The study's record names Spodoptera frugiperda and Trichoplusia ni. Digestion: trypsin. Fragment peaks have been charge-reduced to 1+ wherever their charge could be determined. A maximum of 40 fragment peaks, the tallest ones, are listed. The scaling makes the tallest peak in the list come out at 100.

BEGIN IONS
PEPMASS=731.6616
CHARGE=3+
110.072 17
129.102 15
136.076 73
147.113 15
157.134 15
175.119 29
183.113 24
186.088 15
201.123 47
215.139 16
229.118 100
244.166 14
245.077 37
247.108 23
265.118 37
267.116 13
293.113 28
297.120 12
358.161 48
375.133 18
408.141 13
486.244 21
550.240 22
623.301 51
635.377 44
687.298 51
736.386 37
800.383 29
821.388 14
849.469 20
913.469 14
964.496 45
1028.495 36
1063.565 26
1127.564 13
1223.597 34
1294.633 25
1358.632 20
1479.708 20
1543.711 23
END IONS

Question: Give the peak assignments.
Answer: y1 = 175.12 | y4 = 550.24 | y5 = 687.30 | y6 = 800.38 | y7 = 913.47 | y8 = 1028.50 | y9 = 1127.56 | y11 = 1358.63 | y14 = 1543.71 | b2 = 229.12 | b3 = 358.16 | y4-64 = 486.24 | y5-64 = 623.30 | y6-64 = 736.39 | y7-64 = 849.47 | y8-64 = 964.50 | y9-64 = 1063.57 | y10-64 = 1223.60 | y11-64 = 1294.63 | y14-64 = 1479.71 | a2 = 201.12 | int(GGA) = 186.09 | int(DE) = 245.08 | int(EY-28) = 265.12 | int(EY) = 293.11 | int(C(cam)VD) = 375.13 | int(DEY) = 408.14 | immonium H = 110.07 | immonium Y = 136.08

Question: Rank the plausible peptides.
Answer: LDEYEGGAAC(cam)VDIIHNNM(ox)R 0.99